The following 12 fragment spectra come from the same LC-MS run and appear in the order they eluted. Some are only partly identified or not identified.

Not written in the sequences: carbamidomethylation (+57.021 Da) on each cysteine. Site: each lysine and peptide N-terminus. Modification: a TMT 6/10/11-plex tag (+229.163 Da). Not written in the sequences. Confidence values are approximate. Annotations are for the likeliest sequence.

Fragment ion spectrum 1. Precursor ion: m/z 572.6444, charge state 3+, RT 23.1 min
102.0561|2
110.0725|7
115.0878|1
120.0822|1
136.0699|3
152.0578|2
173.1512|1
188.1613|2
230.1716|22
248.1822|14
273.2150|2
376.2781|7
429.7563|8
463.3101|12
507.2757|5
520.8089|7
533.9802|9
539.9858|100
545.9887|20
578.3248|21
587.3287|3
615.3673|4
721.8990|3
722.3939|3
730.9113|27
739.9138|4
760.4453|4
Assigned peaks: 376.2781 y1 +K | 463.3101 y2 +S | 615.3673 b4 | 429.7563 b6^2 +SR | 760.4453 y5-H3PO4 | 520.8089 b8-H3PO4^2 | 578.3248 b9-H3PO4^2 | 273.2150 a1 | 539.9858 parent-H3PO4^3 | 230.1716 cleaved tag
Match: ANSISRLS[Phospho]DSK
Assignment confidence: probable
Source protein: Centrosomal protein of 170 kDa (CEP170, Q5SW79)
Protein positions: 1203-1213
Residues whose order the peaks leave open: A1-I4, S5-R6, L7-D9

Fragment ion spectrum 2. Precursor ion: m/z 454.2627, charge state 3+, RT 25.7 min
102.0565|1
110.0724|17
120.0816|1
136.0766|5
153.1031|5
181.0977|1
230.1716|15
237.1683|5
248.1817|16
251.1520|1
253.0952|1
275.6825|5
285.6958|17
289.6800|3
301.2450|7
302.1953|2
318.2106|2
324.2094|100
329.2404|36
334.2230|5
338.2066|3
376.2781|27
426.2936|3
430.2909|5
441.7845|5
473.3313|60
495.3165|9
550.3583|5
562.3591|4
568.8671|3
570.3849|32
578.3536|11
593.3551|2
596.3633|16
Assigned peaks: 376.2781 y1 +K | 473.3313 y2 +P | 237.1683 y2^2 | 570.3849 y3 +P | 285.6958 y3^2 | 334.2230 y4^2 +P | 329.2404 b1 +V | 426.2936 b2 +P | 495.3165 b3-H3PO4 | 596.3633 b4-H3PO4 | 301.2450 a1 | 230.1716 cleaved tag
Match: VPS[Phospho]TPPPK
Assignment confidence: possible
Alternatives: VPST[Phospho]PPPK [possible]
The site of the modification is ambiguous.
Source protein: Splicing factor, arginine/serine-rich 19 (SCAF1, Q9H7N4)
Protein positions: 973-980

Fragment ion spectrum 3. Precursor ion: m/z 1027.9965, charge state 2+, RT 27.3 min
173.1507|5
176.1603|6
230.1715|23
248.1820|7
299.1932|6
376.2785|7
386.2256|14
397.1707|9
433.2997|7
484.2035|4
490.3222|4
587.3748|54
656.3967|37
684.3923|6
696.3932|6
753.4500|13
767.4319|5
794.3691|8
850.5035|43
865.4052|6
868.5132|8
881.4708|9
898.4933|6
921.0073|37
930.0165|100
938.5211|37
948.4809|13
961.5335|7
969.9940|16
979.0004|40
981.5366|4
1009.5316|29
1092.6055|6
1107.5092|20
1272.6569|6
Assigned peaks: 376.2785 y1 +K | 433.2997 y2 +G | 490.3222 y3 +G | 587.3748 y4 +P | 948.4809 y7 +PPS[Phospho] | 397.1707 b1 +S[Phospho] | 484.2035 b2 +S | 794.3691 b5 +PNV | 865.4052 b6 +A | 1107.5092 b8 +NQ | 656.3967 y5-H3PO4 | 753.4500 y6-H3PO4 | 850.5035 y7-H3PO4 | 1092.6055 y9-H3PO4 | 386.2256 b2-H3PO4 | 696.3932 b5-H3PO4 | 767.4319 b6-H3PO4 | 881.4708 b7-H3PO4 | 1009.5316 b8-H3PO4 | 979.0004 parent-H3PO4^2 | 230.1715 cleaved tag
Match: S[Phospho]SPNVANQPPS[Phospho]PGGK
Assignment confidence: likely
Alternatives: SS[Phospho]PNVANQPPS[Phospho]PGGK [unlikely]
The site of the modification is ambiguous.
Source protein: Afadin (AFDN, P55196)
Protein positions: 1172-1186

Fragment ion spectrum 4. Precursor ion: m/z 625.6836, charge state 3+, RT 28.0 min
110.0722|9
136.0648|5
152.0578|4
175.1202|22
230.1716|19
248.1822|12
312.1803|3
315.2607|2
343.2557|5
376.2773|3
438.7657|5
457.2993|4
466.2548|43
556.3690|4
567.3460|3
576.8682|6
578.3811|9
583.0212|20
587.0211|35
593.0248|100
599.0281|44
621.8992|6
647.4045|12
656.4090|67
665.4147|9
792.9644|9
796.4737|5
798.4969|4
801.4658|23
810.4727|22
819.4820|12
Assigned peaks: 175.1202 y1 +R | 312.1803 y2 +H | 466.2548 y4 +PG | 343.2557 b1 +L | 457.2993 b2 +N | 556.3690 b3 +V | 798.4969 b5 +LE | 578.3811 b6^2 +K | 621.8992 b7^2 +S | 656.4090 b8-H3PO4^2 | 315.2607 a1 | 593.0248 parent-H3PO4^3 | 110.0722 immonium H | 230.1716 cleaved tag
Match: LNVLEKSS[Phospho]PGHR
Assignment confidence: confident
Source protein: Elongation factor 1-delta (EEF1D, P29692)
Protein positions: 112-123
Residues whose order the peaks leave open: L4-E5, P9-G10

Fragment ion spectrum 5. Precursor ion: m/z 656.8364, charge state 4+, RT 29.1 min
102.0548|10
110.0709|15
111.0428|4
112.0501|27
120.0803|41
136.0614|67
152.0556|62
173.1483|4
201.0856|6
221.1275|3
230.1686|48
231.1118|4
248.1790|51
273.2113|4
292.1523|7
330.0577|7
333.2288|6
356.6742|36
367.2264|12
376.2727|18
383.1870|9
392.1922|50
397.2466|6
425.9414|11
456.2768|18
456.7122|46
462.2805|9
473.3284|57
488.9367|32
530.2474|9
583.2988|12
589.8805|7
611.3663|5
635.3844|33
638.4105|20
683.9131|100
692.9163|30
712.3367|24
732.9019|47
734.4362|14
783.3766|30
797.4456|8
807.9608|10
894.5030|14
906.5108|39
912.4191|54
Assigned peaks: 376.2727 y1 +K | 473.3284 y2 +P | 732.9019 y8^2 | 488.9367 y8^3 | 367.2264 b1 +H | 583.2988 b3 +SE | 292.1523 b3^2 | 712.3367 b4 +E | 356.6742 b4^2 | 783.3766 b5 +A | 392.1922 b5^2 | 912.4191 b6 +E | 456.7122 b6^2 | 530.2474 b7^2 +F | 635.3844 y7-H3PO4^2 | 683.9131 y8-H3PO4^2 | 734.4362 y9-H3PO4^2 | 383.1870 b5-H2O^2 | 201.0856 EA internal | 102.0548 immonium E | 110.0709 immonium H | 120.0803 immonium F | 230.1686 cleaved tag
Match: HSEEAEFTPPLKCS[Phospho]PK
Assignment confidence: confident
Source protein: DNA-directed RNA polymerase I subunit RPA43 (POLR1F, Q3B726)
Protein positions: 315-330
Residues whose order the peaks leave open: S2-E3, P9-S14

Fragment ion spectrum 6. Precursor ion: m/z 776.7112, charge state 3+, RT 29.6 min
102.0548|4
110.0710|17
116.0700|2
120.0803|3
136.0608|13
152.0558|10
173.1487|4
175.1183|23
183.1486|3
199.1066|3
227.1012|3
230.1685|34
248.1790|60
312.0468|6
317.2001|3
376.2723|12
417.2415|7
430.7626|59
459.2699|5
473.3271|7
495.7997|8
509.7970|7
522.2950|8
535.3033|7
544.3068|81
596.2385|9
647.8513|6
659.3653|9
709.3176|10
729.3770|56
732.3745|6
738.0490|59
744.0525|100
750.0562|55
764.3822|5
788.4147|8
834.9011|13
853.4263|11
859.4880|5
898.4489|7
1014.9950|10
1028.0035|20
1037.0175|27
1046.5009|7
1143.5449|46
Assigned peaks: 175.1183 y1 +R | 417.2415 y3 +IE | 659.3653 y5 +IE | 788.4147 y6 +E | 1046.5009 y8 +EE | 1143.5449 y9 +P | 317.2001 b1 +S | 430.7626 b4^2 +AKD | 459.2699 b5^2 +G | 509.7970 b6^2 +T | 544.3068 b7-H3PO4^2 | 744.0525 parent-H3PO4^3 | 199.1066 PE-CO internal | 227.1012 PE internal | 102.0548 immonium E | 230.1685 cleaved tag
Match: SAKDGTS[Phospho]PEEEIEIER
Assignment confidence: confident
Source protein: ESF1 homolog (ESF1, Q9H501)
Protein positions: 688-703
Residues whose order the peaks leave open: A2-D4, I12-E13, I14-E15

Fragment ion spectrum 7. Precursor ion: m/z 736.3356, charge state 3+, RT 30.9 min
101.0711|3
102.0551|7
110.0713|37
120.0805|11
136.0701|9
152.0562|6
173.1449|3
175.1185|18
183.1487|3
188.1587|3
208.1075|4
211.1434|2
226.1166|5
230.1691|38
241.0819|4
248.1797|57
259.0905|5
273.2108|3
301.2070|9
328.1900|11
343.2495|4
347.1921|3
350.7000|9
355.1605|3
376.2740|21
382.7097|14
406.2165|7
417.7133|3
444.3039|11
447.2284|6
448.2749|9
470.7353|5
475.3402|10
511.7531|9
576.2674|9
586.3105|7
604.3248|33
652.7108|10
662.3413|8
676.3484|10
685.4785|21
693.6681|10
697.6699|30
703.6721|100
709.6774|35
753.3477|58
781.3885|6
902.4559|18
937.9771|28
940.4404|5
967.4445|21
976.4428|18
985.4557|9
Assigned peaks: 175.1185 y1 +R | 347.1921 y6^2 | 382.7097 y7^2 +A | 447.2284 y8^2 +E | 511.7531 y9^2 +E | 576.2674 y10^2 +E | 753.3477 y13^2 +PQE | 301.2070 b1 +A | 448.2749 b2 +F | 676.3484 y6-NH3 | 604.3248 b4-H3PO4 | 273.2108 a1 | 703.6721 parent-H3PO4^3 | 355.1605 PQE internal | 101.0711 immonium Q | 102.0551 immonium E | 120.0805 immonium F | 230.1691 cleaved tag
Match: AFSS[Phospho]PQEEEEAGFTGRR
Assignment confidence: probable
Alternatives: AFS[Phospho]SPQEEEEAGFTGRR [unlikely]
The site of the modification is ambiguous.
Source protein: Elongin-A (ELOA, Q14241)
Protein positions: 513-529
Residues whose order the peaks leave open: S3-S4, P5-E7, G12-R16

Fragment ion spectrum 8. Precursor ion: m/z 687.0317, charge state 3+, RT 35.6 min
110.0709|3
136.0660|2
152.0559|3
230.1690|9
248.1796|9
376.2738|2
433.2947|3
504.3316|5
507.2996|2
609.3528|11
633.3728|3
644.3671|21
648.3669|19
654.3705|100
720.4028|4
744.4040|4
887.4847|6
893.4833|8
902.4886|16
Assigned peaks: 376.2738 y1 +K | 433.2947 y2 +G | 504.3316 y3 +A | 633.3728 y4 +E | 720.4028 y5 +S | 609.3528 y9^2 | 744.4040 b6-H3PO4 | 507.2996 b8-H3PO4^2 | 654.3705 parent-H3PO4^3 | 230.1690 cleaved tag
Match: SALS[Phospho]SSLRDLSEAGK
Assignment confidence: unlikely
Alternatives: SALSSS[Phospho]LRDLSEAGK [unlikely]; S[Phospho]ALSSSLRDLSEAGK [unlikely]; SALSS[Phospho]SLRDLSEAGK [unlikely]
The site of the modification is ambiguous.
Source protein: IQ motif and SEC7 domain-containing protein 1 (IQSEC1, Q6DN90)
Protein positions: 920-934

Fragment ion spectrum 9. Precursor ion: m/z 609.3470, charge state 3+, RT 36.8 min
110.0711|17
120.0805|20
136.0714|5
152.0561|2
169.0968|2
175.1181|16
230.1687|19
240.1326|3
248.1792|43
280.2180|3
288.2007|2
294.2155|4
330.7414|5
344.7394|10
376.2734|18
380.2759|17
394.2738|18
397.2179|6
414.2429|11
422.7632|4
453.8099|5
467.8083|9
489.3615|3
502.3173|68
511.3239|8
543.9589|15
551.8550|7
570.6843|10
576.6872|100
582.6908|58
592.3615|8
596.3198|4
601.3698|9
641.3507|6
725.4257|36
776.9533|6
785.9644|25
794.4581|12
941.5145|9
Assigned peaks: 175.1181 y1 +R | 414.2429 y4 +PAA | 725.4257 y7 +PTL | 294.2155 b1^2 +K | 344.7394 b2^2 +T | 394.2738 b3^2 +V | 467.8083 b4^2 +F | 397.2179 y4-NH3 | 941.5145 y9-H3PO4 | 502.3173 b5-H3PO4^2 | 601.3698 b7-H3PO4^2 | 641.3507 b7-H2O^2 | 576.6872 parent-H3PO4^3 | 169.0968 PA internal | 240.1326 PAA internal | 120.0805 immonium F | 230.1687 cleaved tag
Match: KTVFS[Phospho]PTLPAAR
Assignment confidence: confident
Source protein: Zinc finger CCCH-type antiviral protein 1 (ZC3HAV1, Q7Z2W4)
Protein positions: 374-385
Residues whose order the peaks leave open: P6-L8, P9-A11

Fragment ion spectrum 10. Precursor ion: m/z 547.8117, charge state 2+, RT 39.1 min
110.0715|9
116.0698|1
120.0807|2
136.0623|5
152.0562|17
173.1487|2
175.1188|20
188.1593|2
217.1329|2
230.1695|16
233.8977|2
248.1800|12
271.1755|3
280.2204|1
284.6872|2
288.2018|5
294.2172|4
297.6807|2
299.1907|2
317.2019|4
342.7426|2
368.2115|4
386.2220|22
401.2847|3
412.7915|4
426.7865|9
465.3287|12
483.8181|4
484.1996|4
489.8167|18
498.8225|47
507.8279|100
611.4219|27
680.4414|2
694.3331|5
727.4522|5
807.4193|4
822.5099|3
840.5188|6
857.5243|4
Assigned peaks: 175.1188 y1 +R | 288.2018 y2 +L | 401.2847 y3 +L | 611.4219 y5 +PL | 317.2019 b1 +S | 484.1996 b2 +S[Phospho] | 694.3331 b4 +PL | 807.4193 b5 +L | 271.1755 y2-NH3 | 680.4414 y6-H3PO4 | 386.2220 b2-H3PO4 | 498.8225 parent-H3PO4^2 | 230.1695 cleaved tag
Match: SS[Phospho]PLLLR
Assignment confidence: confident
Source protein: Ankyrin repeat domain-containing protein SOWAHA (SOWAHA, Q2M3V2)
Protein positions: 251-257
Residues whose order the peaks leave open: P3-L4

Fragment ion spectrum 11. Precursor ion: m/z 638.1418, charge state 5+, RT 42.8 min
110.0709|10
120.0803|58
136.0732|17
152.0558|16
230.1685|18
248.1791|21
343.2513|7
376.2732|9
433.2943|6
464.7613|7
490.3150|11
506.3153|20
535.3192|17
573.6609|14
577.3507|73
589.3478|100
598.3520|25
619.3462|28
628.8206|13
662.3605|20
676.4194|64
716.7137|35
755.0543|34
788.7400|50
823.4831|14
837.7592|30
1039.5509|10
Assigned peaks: 376.2732 y1 +K | 490.3150 y2 +N | 535.3192 y10^3 | 573.6609 y11^3 +D | 619.3462 y12^3 +H | 662.3605 y13^3 +E | 716.7137 y14^3 +Y | 755.0543 y15^3 +D | 788.7400 y16^3 +T | 837.7592 y17^3 +F | 343.2513 b1 +L | 506.3153 b2 +Y | 577.3507 b3 +A | 676.4194 b4 +V | 823.4831 b5 +F | 1039.5509 b7 +TD | 110.0709 immonium H | 120.0803 immonium F | 136.0732 immonium Y | 230.1685 cleaved tag
Match: LYAVFTDYEHDKVSRDEAVNK
Assignment confidence: confident
Source protein: Polyribonucleotide nucleotidyltransferase 1, mitochondrial (PNPT1, Q8TCS8)
Protein positions: 295-315
Residues whose order the peaks leave open: K12-V19

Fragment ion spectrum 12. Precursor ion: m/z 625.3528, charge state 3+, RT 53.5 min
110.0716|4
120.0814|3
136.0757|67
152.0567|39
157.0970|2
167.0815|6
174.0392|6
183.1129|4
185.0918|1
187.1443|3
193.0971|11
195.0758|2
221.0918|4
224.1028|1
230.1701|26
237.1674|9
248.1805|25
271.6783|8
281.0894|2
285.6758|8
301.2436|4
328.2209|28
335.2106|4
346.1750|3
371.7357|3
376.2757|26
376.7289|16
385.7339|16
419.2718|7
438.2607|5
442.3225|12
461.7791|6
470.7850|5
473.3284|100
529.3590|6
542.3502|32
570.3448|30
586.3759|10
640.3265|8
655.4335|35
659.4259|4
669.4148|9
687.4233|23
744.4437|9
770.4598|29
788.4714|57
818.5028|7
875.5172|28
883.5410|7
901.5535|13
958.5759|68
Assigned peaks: 376.2757 y1 +K | 473.3284 y2 +P | 237.1674 y2^2 | 640.3265 y3 +S[Phospho] | 442.3225 b2 +VI | 529.3590 b3 +S | 586.3759 b4 +G | 687.4233 b5 +T | 788.4714 b6 +T | 901.5535 b7 +L | 958.5759 b8 +G | 542.3502 y3-H3PO4 | 271.6783 y3-H3PO4^2 | 655.4335 y4-H3PO4 | 328.2209 y4-H3PO4^2 | 818.5028 y5-H3PO4 | 875.5172 y6-H3PO4 | 438.2607 y6-H3PO4^2 | 669.4148 b5-H2O | 770.4598 b6-H2O | 883.5410 b7-H2O | 301.2436 a1 | 659.4259 a5 | 193.0971 GY-CO internal | 221.0918 GY internal | 281.0894 LS[Phospho] internal | 136.0757 immonium Y | 230.1701 cleaved tag
Match: VISGTTLGYLS[Phospho]PK
Assignment confidence: confident
Source protein: Double-stranded RNA-binding protein Staufen homolog 2 (STAU2, Q9NUL3)
Protein positions: 430-442
Residues whose order the peaks leave open: V1-I2, Y9-L10

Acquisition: Species of origin: Homo sapiens. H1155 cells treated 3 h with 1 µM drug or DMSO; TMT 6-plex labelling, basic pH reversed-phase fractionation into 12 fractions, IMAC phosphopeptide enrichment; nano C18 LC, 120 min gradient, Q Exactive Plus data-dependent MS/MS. The sample: strain: NCI-H1155; material: cells; health: lung cancer cell line; dose: 1 µM; time: 3 h; extract: IMAC phosphopeptide enrichment; tmt channels: DMSO vehicle, foretinib, cabozantinib (duplicates each). Peptides were produced with trypsin as the protease.